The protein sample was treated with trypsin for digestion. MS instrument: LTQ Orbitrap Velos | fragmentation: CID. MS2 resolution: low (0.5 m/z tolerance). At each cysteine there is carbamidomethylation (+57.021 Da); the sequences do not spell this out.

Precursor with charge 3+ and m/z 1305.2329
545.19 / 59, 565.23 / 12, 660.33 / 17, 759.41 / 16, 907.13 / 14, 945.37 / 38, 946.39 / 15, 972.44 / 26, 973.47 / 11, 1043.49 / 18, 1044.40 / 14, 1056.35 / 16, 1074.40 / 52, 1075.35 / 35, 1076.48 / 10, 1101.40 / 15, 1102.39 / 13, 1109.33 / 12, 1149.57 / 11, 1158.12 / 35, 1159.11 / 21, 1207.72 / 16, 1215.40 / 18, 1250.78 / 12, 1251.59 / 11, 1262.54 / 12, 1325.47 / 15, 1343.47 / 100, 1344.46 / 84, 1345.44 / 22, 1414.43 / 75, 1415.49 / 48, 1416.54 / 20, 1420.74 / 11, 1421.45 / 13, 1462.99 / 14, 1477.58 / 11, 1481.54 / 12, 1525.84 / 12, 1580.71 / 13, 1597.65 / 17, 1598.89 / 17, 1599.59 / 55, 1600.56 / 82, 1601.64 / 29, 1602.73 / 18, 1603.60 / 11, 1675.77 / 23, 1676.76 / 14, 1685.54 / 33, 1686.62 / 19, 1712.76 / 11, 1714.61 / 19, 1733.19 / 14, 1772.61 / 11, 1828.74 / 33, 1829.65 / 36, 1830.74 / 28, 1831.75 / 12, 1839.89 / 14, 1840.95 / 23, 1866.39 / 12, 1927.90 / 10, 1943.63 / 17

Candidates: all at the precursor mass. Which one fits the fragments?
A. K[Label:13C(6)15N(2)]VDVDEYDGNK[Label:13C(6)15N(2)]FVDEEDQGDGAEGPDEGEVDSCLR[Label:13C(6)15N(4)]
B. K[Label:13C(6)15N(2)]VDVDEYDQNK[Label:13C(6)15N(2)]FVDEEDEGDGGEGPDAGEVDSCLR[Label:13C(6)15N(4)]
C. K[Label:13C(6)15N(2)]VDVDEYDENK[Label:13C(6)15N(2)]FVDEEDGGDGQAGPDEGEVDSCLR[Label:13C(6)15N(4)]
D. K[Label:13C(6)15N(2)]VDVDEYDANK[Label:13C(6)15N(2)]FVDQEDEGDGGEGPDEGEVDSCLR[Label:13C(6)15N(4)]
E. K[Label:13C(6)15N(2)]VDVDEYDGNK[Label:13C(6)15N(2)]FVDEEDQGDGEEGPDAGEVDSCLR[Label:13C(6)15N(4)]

Pick C, K[Label:13C(6)15N(2)]VDVDEYDENK[Label:13C(6)15N(2)]FVDEEDGGDGQAGPDEGEVDSCLR[Label:13C(6)15N(4)].

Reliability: confident
Fragment assignments:
y4 545.19
b5 565.23
y5 660.33
y6 759.41
y8 945.37
y8 iso1 946.39
y19²⁺ or b8 972.44
b17²⁺ 1043.49
y9-H2O 1056.35
y9 1074.40
y9 iso1 1075.35
b9 or y21²⁺ 1101.40
b20²⁺ 1158.12
b10 1215.40
b22²⁺ 1250.78
y12-H2O 1325.47
y12 1343.47
y12 iso1 1344.46
y13 1414.43
y13 iso1 1415.49
b26²⁺ 1420.74
b12-NH3 1481.54
b13-NH3 1580.71
b13 1597.65
y15 1599.59
b31²⁺ 1685.54
b14 1712.76
y16 1714.61
y31²⁺ 1733.19
y18 1828.74
y18 iso1 1829.65
y33²⁺ 1839.89
y19 1943.63